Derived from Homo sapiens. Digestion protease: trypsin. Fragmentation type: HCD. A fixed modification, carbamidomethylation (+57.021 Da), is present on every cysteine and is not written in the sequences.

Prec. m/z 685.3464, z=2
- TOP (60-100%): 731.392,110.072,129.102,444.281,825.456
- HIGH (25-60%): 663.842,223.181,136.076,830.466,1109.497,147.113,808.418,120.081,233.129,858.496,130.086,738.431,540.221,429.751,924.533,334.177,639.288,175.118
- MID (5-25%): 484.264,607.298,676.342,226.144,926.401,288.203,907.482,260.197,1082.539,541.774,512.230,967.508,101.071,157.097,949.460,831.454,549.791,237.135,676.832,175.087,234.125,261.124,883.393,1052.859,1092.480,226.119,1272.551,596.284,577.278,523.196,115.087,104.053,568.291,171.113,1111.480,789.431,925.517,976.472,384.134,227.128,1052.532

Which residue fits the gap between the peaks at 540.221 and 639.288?
The residue matching the gap of 99.067 is valine (V), residue mass 99.068.

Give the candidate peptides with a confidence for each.
- [+43.0058]-LMDHVGTEPSIK | 99%

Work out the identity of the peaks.
104.053 (immonium M); 110.072 (immonium H); 129.102 (a1); 130.086 (y1-NH3); 147.113 (y1); 157.097 (b1); 237.135 (internal HV); 260.197 (y2); 384.134 (internal MDH); 444.281 (y4); 484.264 (y9++); 512.230 (b9++); 540.221 (b4); 541.774 (y10++); 607.298 (y11++); 639.288 (b5); 676.342 (precursor-H2O++); 676.832 (precursor-NH3++); 731.392 (y7); 830.466 (y8); 926.401 (b8); 967.508 (y9); 1082.539 (y10); 1092.480 (b10-H2O)

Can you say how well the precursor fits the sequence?
Computed m/z 685.3427, giving +5.5 ppm error.

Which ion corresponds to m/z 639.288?
The peak at m/z 639.288 is b5: the first 5 residues (LMDHV), charge 1+.

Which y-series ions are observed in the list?
y1, y2, y4, y7, y8, y9, y10 and y11.

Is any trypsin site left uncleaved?
There are none.